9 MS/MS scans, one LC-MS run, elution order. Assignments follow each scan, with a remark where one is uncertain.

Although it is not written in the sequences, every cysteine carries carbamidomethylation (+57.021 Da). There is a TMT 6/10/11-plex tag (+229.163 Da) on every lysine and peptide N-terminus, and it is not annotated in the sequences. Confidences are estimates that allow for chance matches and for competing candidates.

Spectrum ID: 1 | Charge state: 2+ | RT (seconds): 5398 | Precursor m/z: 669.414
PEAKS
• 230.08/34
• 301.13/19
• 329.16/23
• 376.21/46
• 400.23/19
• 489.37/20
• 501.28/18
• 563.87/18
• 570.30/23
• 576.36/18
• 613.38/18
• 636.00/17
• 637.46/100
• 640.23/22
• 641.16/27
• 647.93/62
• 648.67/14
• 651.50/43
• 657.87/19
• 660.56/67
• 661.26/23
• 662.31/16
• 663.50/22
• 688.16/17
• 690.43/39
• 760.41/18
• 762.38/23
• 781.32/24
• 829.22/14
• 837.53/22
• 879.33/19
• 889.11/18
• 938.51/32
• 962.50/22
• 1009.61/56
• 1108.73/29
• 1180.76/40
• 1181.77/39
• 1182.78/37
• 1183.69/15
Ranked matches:
- VATFNSIK: 99%
Ion assignments: 301.13 = a1, 329.16 = b1, 376.21 = y1, 400.23 = b2, 489.37 = y2, 501.28 = b3, 576.36 = y3, 660.56 = precursor-H2O^2, 690.43 = y4, 762.38 = b5, 837.53 = y5, 938.51 = y6, 962.50 = b7, 1009.61 = y7

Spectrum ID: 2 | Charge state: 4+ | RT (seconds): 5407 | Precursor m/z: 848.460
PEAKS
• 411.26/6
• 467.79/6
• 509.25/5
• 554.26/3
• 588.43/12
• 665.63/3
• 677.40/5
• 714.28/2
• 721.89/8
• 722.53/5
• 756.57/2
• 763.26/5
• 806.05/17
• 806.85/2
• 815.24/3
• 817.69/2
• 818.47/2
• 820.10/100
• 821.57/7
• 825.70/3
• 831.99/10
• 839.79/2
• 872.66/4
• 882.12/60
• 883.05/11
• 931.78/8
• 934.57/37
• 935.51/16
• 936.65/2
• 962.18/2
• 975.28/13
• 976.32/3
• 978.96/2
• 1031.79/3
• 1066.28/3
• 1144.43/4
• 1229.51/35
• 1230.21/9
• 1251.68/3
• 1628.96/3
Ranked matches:
- GP[Oxidation]PGPP[Oxidation]GIP[Oxidation]GPAGISVPGKP[Oxidation]GQQGPTGAP[Oxidation]GPR: 20%
- GPP[Oxidation]GPP[Oxidation]GIP[Oxidation]GPAGISVPGKP[Oxidation]GQQGP[Oxidation]TGAPGPR: 15%
Ion assignments under the best match: 554.26 = b4, 588.43 = y16^3, 763.26 = y22^3, 806.05 = b16-H2O^2, 815.24 = b16^2, 820.10 = y24^3, 821.57 = b7, 825.70 = y9, 882.12 = y16^2, 931.78 = y17^2, 934.57 = b8, 935.51 = b8+i, 975.28 = y18^2, 1031.79 = y19^2, 1144.43 = y22^2, 1229.51 = y24^2, 1251.68 = y13, 1628.96 = b16

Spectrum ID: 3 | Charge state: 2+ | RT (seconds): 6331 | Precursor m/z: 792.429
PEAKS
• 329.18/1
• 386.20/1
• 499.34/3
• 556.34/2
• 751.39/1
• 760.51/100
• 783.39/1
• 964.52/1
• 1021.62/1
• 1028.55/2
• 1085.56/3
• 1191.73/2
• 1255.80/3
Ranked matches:
- VGLGP[Oxidation]GPMGLMGPR: 55%
- VGLGPGPMGLM[Oxidation]GPR: 10%
- VGLGPGPM[Oxidation]GLMGPR: 10%
Ion assignments under the best match: 386.20 = b2, 499.34 = b3, 1085.56 = y11

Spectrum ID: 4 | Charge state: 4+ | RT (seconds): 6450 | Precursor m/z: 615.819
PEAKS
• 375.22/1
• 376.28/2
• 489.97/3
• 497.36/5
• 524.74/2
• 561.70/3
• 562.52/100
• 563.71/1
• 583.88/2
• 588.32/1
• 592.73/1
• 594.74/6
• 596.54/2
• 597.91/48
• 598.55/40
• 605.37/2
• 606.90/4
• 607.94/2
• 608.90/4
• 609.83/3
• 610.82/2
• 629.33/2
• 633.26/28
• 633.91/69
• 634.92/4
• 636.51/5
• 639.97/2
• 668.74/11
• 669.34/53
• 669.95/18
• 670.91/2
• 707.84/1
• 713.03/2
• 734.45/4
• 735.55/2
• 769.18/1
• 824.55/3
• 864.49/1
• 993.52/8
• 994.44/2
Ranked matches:
- MQFPMEMAAAPGRP[Oxidation]GPP[Oxidation]GK: 30%
- MQFPMEMAAAP[Oxidation]GRP[Oxidation]GPPGK: 20%
- MQFPMEMAAAP[Oxidation]GRPGPP[Oxidation]GK: 15%
Ion assignments under the best match: 562.52 = y9^2, 597.91 = y10^2, 633.26 = y11^2, 636.51 = b3, 668.74 = y12^2, 734.45 = y13^2, 824.55 = b13^2, 993.52 = b6, 994.44 = b6+i

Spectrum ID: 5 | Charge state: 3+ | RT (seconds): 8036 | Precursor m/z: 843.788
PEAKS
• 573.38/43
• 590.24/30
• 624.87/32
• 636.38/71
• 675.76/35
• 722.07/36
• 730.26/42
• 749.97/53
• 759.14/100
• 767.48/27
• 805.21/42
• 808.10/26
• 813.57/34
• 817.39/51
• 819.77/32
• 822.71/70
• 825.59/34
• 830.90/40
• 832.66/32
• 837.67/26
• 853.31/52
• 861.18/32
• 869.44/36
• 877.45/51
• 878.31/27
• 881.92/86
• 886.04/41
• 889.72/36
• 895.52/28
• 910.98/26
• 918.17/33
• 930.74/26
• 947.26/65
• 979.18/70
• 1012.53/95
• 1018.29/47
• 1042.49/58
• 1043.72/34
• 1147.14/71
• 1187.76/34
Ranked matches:
- MVIPGGIDVHTHFQMPYK isolated at M+1: 90%
Ion assignments: 573.38 = b3, 624.87 = b10^2, 636.38 = y3, 675.76 = b11^2, 759.14 = y10^2, 767.48 = y4, 817.39 = b13^2, 837.67 = precursor-H2O^3, 877.45 = y5-H2O, 878.31 = y5-H2O+i, 881.92 = b14^2, 895.52 = y5, 947.26 = b15^2, 1012.53 = b8, 1042.49 = y6

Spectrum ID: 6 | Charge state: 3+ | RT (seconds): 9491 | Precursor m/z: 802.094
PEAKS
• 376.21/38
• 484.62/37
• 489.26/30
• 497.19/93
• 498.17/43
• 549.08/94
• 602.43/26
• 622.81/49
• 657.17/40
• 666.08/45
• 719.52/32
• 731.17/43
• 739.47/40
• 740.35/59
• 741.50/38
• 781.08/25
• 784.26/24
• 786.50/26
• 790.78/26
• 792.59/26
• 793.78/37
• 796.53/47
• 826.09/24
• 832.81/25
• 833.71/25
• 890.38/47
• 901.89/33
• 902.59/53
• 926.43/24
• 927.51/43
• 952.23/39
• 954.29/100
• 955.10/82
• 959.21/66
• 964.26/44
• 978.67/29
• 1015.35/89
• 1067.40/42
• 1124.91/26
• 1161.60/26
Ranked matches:
- RNQLLLEFSFWNEPQPR isolated at M+1: 35%
- RNQLLLEFSFWNEPQ[Deamidated]PR: 20%
- RNQLLLEFSFWN[Deamidated]EPQPR: 20%
Ion assignments under the best match: 484.62 = b6^2, 497.19 = y4, 549.08 = b7^2, 622.81 = b8^2, 666.08 = b9^2, 739.47 = b10^2, 740.35 = y6, 832.81 = b11^2, 926.43 = y7, 954.29 = b13^2

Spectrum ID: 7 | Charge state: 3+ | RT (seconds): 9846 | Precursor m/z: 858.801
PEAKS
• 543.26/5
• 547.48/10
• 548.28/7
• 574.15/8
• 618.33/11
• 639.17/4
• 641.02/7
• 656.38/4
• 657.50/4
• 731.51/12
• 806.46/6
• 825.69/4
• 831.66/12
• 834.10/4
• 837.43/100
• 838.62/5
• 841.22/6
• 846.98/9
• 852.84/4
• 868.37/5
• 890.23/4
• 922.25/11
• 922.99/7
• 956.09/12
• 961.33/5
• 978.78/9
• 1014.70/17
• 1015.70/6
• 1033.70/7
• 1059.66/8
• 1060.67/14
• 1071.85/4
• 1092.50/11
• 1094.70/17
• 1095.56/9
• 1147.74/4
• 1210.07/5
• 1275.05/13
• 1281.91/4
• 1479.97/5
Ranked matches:
- TLGSAFLNIM[Oxidation]WPHEIANGK isolated at M+1: 55%
Ion assignments: 547.48 = y3, 574.15 = b9^2, 618.33 = y4, 641.02 = y9^2, 731.51 = y5, 806.46 = b6, 852.84 = precursor-H2O^3, 922.25 = b14^2, 978.78 = b15^2, 1033.70 = b8, 1094.70 = y8, 1095.56 = y8+i, 1479.97 = b11

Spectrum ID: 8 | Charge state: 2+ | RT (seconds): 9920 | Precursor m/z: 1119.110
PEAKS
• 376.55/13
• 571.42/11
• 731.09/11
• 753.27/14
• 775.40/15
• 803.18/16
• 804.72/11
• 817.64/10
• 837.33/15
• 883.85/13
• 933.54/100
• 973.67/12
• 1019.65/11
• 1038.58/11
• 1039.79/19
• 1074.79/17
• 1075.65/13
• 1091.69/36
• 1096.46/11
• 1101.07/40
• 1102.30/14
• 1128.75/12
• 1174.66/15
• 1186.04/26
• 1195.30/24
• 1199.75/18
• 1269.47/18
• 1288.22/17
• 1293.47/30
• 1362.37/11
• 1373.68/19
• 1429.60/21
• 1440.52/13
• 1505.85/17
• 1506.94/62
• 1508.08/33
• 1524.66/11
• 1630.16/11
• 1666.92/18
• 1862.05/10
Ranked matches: none found

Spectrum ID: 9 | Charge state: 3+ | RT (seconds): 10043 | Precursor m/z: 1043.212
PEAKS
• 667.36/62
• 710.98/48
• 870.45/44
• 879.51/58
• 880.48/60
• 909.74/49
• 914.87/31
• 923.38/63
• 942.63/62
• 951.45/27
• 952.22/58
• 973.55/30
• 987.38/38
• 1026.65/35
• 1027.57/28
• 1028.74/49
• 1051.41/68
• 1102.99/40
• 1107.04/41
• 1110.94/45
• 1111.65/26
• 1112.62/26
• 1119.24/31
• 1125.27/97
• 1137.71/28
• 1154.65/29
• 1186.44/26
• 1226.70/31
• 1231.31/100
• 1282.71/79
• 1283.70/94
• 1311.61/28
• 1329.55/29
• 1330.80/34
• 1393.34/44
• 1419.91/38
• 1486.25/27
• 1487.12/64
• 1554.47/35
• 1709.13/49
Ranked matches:
- LGALSGAAALGFASYGAHGAQ[Deamidated]FPDAYGK: 25%
Ion assignments: 667.36 = y4, 710.98 = y11^2, 870.45 = b8, 879.51 = y6, 951.45 = b19^2, 987.38 = b20^2, 1026.65 = y7, 1027.57 = y7+i, 1051.41 = b21^2, 1111.65 = b11, 1125.27 = b22^2, 1137.71 = y8-H2O, 1226.70 = y9, 1231.31 = b24^2, 1283.70 = y10, 1311.61 = b13-H2O, 1329.55 = y25^2 or b13, 1393.34 = y27^2

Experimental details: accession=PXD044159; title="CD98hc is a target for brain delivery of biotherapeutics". The sample comes from Homo sapiens. The study engineers an Fc-based transport vehicle binding CD98hc (SLC3A2) to carry antibodies across the blood-brain barrier, and characterises its kinetics and biodistribution in knock-in mice and cynomolgus monkeys. These runs are TMT-multiplexed proteomics of isolated brain vessels (capillaries), likely used to profile membrane transporter targets such as CD98hc at the blood-brain barrier. The runs are two TMT sets, each split into 8 high-pH fractions. Digestion: trypsin. Fragmentation was carried out by CID, with Orbitrap Fusion as the instrument. Fragment m/z values are accurate only to about 0.5.